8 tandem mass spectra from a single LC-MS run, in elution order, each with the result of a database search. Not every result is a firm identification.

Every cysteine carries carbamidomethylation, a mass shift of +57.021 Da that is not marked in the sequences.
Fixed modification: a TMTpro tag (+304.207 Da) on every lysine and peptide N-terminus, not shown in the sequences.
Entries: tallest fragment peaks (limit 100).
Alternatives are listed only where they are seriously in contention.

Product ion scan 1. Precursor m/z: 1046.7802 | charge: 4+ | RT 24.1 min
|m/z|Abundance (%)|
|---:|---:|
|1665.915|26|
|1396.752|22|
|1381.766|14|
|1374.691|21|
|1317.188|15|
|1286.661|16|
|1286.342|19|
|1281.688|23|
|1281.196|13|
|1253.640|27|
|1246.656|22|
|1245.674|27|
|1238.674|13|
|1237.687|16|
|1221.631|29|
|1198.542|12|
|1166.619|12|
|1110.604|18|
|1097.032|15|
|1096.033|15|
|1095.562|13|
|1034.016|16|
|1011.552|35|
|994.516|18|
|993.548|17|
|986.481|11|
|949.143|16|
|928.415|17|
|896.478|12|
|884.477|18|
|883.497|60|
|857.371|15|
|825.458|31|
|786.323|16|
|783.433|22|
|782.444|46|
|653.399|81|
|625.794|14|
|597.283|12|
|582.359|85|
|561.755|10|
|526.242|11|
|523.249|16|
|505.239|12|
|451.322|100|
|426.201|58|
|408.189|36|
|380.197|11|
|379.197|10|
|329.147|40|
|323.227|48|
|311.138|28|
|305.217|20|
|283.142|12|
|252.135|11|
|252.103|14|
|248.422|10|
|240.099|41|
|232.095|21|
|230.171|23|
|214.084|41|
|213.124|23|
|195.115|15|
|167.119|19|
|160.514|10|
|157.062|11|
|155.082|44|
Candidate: SSGPPPPSGSSGSEAAAGAAAPASQHPATGTGAVQTEAMK
P(correct): 0.60
Observed mass: 4183.092 Da
Peak labels: 451.32 is y1 | 582.36 is y2 | 653.40 is y3 | 782.44 is y4 | 883.50 is y5 | 1110.60 is y7 | 1238.67 is y9 | 1396.75 is y11 | 1011.55 is b8 | 994.52 is y6-NH3 | 1221.63 is y9-NH3 | 993.55 is b8-H2O | 214.08 is internal SGS-H2O | 232.10 is internal SGS | 252.14 is internal GPP | 329.15 is internal PSGS | 379.20 is internal PPPS | 426.20 is internal PPSGS | 523.25 is internal PPPSGS | 305.22 is cleaved tag

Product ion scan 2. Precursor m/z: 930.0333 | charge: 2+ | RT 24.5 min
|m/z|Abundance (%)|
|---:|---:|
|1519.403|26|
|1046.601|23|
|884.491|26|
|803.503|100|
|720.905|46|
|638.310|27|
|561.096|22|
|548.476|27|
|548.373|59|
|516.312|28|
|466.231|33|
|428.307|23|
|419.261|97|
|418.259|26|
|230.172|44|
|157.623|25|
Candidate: NPPEAATAPASPK
P(correct): 0.99
Intensity explained: 65%
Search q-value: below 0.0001
Observed mass: 1858.052 Da
Stretches of unproven order: P3-A5, T7-A8, P9-S11, P12-K13
Peak labels: 548.37 is y2 | 803.50 is y5 | 1046.60 is y8 | 720.91 is y12^2 | 419.26 is b1 | 516.31 is b2 | 884.49 is b6 | 466.23 is internal PPEAA

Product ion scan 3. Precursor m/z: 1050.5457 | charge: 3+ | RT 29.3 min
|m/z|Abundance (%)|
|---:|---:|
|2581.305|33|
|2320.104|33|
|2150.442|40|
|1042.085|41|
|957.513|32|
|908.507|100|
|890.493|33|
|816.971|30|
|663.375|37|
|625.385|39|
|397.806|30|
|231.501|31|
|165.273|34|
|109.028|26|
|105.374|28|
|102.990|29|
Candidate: MKVENDENNETLSEPGESSK
P(correct): 0.60
Observed mass: 3148.615 Da
Peak labels: 625.39 is y3 | 908.51 is y6 | 663.38 is b6^2 | 890.49 is y6-H2O

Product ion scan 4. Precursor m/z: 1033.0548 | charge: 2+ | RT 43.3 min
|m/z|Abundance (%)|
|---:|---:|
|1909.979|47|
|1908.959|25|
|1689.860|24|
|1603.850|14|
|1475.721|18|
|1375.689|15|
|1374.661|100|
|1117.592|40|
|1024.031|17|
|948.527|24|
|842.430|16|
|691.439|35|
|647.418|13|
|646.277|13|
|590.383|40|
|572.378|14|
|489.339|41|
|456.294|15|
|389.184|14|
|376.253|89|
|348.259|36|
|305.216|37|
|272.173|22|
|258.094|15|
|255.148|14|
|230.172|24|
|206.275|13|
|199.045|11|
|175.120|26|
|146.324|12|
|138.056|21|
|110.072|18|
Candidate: ALTTPCPYQLCALPR
P(correct): 0.99
Intensity explained: 72%
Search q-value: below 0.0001
Observed mass: 2064.095 Da
Stretches of unproven order: P5-C6, P7-C11, A12-L13
Peak labels: 175.12 is y1 | 272.17 is y2 | 456.29 is y4 | 1117.59 is y9 | 1374.66 is y11 | 1475.72 is y12 | 1689.86 is y14 | 376.25 is b1 | 489.34 is b2 | 590.38 is b3 | 691.44 is b4 | 948.53 is b6 | 255.15 is y2-NH3 | 572.38 is b3-H2O | 348.26 is a1 | 1024.03 is p-H2O^2 | 258.09 is internal PC | 389.18 is internal PYQ | 305.22 is cleaved tag

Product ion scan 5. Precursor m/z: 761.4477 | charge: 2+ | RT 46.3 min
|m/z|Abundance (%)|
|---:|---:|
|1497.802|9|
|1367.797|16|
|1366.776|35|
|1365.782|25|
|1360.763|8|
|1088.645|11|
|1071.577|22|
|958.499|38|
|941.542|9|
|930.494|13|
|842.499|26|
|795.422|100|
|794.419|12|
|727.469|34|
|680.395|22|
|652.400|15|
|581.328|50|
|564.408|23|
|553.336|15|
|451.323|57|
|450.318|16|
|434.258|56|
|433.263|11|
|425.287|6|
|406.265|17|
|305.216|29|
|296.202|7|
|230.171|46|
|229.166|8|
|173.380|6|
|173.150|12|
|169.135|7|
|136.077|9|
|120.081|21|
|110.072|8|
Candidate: EFVDYLK
P(correct): 0.99
Intensity explained: 70%
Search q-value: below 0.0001
Observed mass: 1520.881 Da
Stretches of unproven order: none
Peak labels: 451.32 is y1 | 564.41 is y2 | 727.47 is y3 | 842.50 is y4 | 1088.65 is y6 | 434.26 is b1 | 581.33 is b2 | 680.40 is b3 | 795.42 is b4 | 958.50 is b5 | 1071.58 is b6 | 406.27 is a1 | 553.34 is a2 | 652.40 is a3 | 930.49 is a5 | 120.08 is imm F | 136.08 is imm Y | 305.22 is cleaved tag

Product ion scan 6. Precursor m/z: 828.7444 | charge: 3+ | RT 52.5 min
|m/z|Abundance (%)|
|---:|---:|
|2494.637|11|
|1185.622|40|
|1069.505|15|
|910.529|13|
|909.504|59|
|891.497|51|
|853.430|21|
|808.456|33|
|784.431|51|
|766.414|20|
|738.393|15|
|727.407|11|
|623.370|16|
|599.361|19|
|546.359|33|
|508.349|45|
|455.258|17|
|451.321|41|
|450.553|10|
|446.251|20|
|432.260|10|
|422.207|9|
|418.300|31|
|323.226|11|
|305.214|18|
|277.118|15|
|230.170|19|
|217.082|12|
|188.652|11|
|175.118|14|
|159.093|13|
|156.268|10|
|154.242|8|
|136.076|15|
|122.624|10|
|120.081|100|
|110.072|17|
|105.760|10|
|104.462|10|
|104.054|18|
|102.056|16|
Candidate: LQFDTFEMVSEDDDGK
P(correct): 0.99
Intensity explained: 63%
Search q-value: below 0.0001
Observed mass: 2483.211 Da
Stretches of unproven order: F3-D4, F6-E7, M8-V9, S10-E11
Peak labels: 451.32 is y1 | 508.35 is y2 | 623.37 is y3 | 738.39 is y4 | 853.43 is y5 | 1069.51 is y7 | 418.30 is b1 | 546.36 is b2 | 808.46 is b4 | 909.50 is b5 | 1185.62 is b7 | 891.50 is b5-H2O | 217.08 is internal DT | 277.12 is internal FE | 102.06 is imm E | 104.05 is imm M | 120.08 is imm F | 305.21 is cleaved tag

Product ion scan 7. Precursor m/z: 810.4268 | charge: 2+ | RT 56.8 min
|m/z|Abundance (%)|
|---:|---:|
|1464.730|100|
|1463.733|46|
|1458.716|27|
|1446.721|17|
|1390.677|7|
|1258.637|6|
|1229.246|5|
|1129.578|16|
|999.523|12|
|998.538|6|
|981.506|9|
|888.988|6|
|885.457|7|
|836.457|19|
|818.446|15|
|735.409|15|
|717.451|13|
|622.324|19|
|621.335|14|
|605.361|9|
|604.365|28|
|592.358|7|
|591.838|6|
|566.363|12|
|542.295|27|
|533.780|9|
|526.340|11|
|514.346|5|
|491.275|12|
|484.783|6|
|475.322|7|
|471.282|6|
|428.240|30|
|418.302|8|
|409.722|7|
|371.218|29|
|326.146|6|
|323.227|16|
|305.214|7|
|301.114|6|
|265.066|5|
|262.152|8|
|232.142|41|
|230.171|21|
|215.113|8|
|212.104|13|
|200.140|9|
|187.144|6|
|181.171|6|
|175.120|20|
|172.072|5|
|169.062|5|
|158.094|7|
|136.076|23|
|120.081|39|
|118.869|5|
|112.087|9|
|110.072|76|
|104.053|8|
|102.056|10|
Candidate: GEMLTYFLEGR
P(correct): 0.99
Intensity explained: 32%
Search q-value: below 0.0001
Observed mass: 1618.839 Da
Stretches of unproven order: G1-E2, F7-E9
Peak labels: 175.12 is y1 | 232.14 is y2 | 621.34 is y5 | 885.46 is y7 | 998.54 is y8 | 1129.58 is y9 | 622.32 is b3 | 735.41 is b4 | 836.46 is b5 | 999.52 is b6 | 158.09 is y1-NH3 | 215.11 is y2-NH3 | 818.45 is b5-H2O | 981.51 is b6-H2O | 102.06 is imm E | 104.05 is imm M | 112.09 is imm R-NH3 | 120.08 is imm F | 136.08 is imm Y

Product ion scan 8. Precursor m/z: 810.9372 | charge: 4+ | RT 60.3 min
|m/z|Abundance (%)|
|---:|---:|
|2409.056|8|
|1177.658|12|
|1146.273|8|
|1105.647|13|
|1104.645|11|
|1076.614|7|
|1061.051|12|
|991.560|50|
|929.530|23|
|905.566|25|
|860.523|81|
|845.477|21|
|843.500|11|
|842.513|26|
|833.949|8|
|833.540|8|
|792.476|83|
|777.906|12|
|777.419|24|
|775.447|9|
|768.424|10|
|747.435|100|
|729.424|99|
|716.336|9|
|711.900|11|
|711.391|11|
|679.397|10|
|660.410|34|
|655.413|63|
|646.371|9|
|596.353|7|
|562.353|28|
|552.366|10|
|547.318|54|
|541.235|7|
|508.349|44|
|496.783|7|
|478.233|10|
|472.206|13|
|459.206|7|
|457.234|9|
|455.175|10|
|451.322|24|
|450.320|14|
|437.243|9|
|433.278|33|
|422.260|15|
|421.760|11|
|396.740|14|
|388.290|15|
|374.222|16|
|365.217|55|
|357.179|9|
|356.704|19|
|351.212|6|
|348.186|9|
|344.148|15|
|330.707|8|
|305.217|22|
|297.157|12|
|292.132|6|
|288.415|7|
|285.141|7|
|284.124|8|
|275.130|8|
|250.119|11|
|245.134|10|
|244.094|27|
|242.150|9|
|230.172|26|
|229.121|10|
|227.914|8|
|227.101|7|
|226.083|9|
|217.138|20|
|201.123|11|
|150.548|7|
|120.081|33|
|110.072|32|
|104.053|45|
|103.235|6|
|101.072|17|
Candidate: QNLSIMIQDLDIMMLTFHHFGK
P(correct): 0.99
Intensity explained: 66%
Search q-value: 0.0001
Observed mass: 3239.720 Da
Stretches of unproven order: Q8-M13, M14-L15
Peak labels: 451.32 is y1 | 508.35 is y2 | 655.41 is y3 | 792.48 is y4 | 396.74 is y4^2 | 929.53 is y5 | 1076.61 is y6 | 1177.66 is y7 | 711.39 is y9^2 | 433.28 is b1 | 547.32 is b2 | 660.41 is b3 | 747.44 is b4 | 860.52 is b5 | 991.56 is b6 | 1104.65 is b7 | 775.45 is y4-NH3 | 729.42 is b4-H2O | 842.51 is b5-H2O | 843.50 is b5-NH3 | 201.12 is internal LS | 217.14 is internal IM-CO | 229.12 is internal DL | 242.15 is internal IQ | 244.09 is internal QD | 245.13 is internal IM | 344.15 is internal DLD | 357.18 is internal IQD | 457.23 is internal DLDI | 472.21 is internal QDLD | 101.07 is imm Q | 104.05 is imm M | 110.07 is imm H | 120.08 is imm F | 305.22 is cleaved tag | 1105.65 is b7 M+1

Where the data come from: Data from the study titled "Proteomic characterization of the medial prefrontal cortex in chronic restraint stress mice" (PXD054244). organism=Mus musculus. Experimental condition: material: medial prefrontal cortex. The sample was digested using trypsin. Instrument = Orbitrap Fusion Lumos.